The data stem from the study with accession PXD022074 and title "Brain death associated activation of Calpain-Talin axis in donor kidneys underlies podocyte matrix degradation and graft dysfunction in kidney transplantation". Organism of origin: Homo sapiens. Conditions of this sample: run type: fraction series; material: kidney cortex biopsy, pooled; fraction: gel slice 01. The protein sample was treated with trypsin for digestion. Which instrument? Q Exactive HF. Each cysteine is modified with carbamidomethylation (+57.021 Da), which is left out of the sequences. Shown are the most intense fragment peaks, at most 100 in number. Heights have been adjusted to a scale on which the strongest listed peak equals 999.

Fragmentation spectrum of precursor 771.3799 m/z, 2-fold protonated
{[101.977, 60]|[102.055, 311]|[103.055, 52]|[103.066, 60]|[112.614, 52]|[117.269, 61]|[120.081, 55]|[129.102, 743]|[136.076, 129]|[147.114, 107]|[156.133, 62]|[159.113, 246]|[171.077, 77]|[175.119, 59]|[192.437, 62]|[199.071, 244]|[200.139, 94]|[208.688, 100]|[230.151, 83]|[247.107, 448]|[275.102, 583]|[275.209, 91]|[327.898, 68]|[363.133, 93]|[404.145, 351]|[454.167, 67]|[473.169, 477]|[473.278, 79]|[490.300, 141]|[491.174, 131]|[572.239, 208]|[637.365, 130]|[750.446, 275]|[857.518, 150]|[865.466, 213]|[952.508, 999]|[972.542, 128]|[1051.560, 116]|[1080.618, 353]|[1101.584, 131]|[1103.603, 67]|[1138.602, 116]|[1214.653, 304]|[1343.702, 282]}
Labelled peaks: 147.114 y1+ | 275.209 y2+ | 490.300 y4+ | 637.365 y5+ | 750.446 y6+ | 865.466 y7+ | 952.508 y8+ | 1051.560 y9+ | 1138.602 y10+ | 275.102 b2+ | 404.145 b3+ | 491.174 b4+ | 129.102 y1-H2O+ | 473.278 y4-NH3+ | 473.169 b4-H2O+ | 572.239 b5-H2O+ | 247.107 a2+ | 230.151 internal TK | 102.055 immonium E | 120.081 immonium F | 136.076 immonium Y
Top candidate: (-17.03)-QYESVSDLFNTKK
Posterior probability: 0.99
PTMs: cyclisation to pyroglutamate on the N-terminus
Formula: C69H104N16O24
Theoretical neutral mass: 1540.7409 Da
Explained intensity: 67%
Backbone bonds with an ion: 10 of 12
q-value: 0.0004
Protein match: Nesprin-2 (SYNE2, Q8WXH0)
Residues: 1817-1829
Protein's organism: Homo sapiens
Measured neutral mass: 1540.745 Da
Residues the ladder does not order: Q1-Y2, N10-T11